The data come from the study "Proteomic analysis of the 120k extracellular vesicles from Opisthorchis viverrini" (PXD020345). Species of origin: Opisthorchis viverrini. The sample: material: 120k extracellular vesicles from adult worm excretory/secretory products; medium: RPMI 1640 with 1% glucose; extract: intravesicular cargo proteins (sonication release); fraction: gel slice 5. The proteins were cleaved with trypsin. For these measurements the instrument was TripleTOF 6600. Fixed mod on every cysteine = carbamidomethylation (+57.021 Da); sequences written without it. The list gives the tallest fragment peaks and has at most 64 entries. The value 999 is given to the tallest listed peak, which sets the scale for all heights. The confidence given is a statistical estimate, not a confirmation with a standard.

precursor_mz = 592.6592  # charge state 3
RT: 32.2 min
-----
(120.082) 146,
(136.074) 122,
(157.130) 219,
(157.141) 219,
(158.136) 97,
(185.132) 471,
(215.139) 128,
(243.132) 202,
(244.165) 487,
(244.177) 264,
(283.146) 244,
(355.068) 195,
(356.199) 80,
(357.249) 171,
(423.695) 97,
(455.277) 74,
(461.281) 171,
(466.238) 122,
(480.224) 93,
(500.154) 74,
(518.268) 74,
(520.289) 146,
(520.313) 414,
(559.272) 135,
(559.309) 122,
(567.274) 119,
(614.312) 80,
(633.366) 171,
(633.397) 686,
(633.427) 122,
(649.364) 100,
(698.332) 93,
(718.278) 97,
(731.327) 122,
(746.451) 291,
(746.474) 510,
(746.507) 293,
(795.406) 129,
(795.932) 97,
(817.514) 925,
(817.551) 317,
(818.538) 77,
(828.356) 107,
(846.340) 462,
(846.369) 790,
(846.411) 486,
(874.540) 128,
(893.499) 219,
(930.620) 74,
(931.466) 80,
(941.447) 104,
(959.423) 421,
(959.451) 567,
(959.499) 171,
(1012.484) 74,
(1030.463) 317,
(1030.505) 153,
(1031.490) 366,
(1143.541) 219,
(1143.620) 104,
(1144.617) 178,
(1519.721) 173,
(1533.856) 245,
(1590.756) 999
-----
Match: KLMADGDDIALLYLPK (confidence 0.99)
PTMs: none
Calculated monoisotopic mass: 1774.9539 Da
Precursor mass error: +1.0 ppm
Backbone bonds with an ion: 9 of 15
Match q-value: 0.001
Residues whose order the peaks leave open: K1-D5, G6-D7, P15-K16
Explained peaks:
m/z 136.074: imm Y
m/z 244.165: y2
m/z 356.199: b3-NH3
m/z 357.249: y3
m/z 423.695: b8(2+)
m/z 461.281: internal ALLY
m/z 480.224: b9(2+)
m/z 520.313: y4
m/z 559.309: b5
m/z 633.397: y5
m/z 731.327: b7
m/z 746.474: y6
m/z 817.514: y7
m/z 828.356: b8-H2O
m/z 846.369: b8
m/z 930.620: y8
m/z 931.466: a9
m/z 941.447: b9-H2O
m/z 959.451: b9
m/z 1012.484: b10-H2O
m/z 1030.505: b10
m/z 1143.541: b11
m/z 1143.620: y10-NH3